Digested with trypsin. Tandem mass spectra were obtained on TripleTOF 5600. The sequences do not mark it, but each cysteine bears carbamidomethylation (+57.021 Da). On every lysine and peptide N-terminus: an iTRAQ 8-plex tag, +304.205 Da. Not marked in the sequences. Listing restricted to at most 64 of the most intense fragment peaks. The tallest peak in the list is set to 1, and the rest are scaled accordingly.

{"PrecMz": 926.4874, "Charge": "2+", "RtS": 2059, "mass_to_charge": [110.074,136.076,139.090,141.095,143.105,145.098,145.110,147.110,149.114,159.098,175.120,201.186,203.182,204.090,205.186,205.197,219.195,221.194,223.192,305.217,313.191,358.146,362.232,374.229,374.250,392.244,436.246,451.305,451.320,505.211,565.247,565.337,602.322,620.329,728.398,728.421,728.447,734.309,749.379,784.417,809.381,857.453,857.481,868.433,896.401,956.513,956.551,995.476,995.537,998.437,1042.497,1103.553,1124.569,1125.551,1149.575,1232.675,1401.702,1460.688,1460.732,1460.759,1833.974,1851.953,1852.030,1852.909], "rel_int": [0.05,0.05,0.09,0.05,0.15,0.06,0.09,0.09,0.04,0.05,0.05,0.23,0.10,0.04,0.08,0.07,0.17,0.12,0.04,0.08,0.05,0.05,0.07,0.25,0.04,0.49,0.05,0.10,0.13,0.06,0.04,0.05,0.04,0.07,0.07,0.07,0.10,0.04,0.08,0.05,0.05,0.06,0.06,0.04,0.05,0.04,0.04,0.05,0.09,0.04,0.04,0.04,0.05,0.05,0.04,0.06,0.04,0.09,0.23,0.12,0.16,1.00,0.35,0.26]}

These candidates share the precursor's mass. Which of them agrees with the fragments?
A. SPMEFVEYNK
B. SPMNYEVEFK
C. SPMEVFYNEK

A = SPMEFVEYNK. Per candidate, the matched b and y ions number 10 for A, 5 for B and 7 for C.

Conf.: firm, 99%
Assignments:
- 136.076: immonium Y
- 392.244: b1
- 451.320: y1
- 505.211: internal-PMEF
- 602.322: b3-H2O
- 620.329: b3
- 728.421: y3
- 749.379: b4
- 857.453: y4
- 956.551: y5
- 995.537: b6
- 1124.569: b7
- 1460.732: y9